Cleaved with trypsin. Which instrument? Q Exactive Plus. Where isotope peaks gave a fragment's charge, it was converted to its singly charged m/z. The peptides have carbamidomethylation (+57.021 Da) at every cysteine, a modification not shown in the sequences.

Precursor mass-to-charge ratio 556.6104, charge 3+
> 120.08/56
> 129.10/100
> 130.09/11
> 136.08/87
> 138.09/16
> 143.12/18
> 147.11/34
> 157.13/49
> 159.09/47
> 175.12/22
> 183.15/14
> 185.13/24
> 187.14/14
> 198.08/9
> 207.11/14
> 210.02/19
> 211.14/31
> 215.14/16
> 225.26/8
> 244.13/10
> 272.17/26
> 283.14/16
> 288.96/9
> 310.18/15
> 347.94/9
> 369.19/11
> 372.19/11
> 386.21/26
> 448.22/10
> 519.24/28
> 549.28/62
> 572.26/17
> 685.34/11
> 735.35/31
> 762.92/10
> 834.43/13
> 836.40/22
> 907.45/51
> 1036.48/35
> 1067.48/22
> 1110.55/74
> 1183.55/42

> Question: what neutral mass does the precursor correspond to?
1666.809 Da, calculated as (m/z − 1.00728) × 3.

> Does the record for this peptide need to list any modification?
None to report.

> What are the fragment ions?
175.12 = y1+ +R | 272.17 = y2+ +P | 386.21 = y3+ +N | 549.28 = y4+ +Y | 735.35 = y5+ +W | 836.40 = y6+ +T | 907.45 = y7+ +A | 1036.48 = y8+ +E | 1183.55 = y9+ +F | 185.13 = b2+ +IA | 369.19 = y3-NH3+ | 372.19 = b7-H2O++ | 157.13 = a2+ | 244.13 = DK internal | 448.22 = GDKF internal | 120.08 = F immonium | 136.08 = Y immonium | 159.09 = W immonium

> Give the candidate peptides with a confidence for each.
IAGDKFEATWYNPR
Confidence: very high, 99%

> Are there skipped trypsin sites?
Missed cleavages: 1; C-terminal to K5.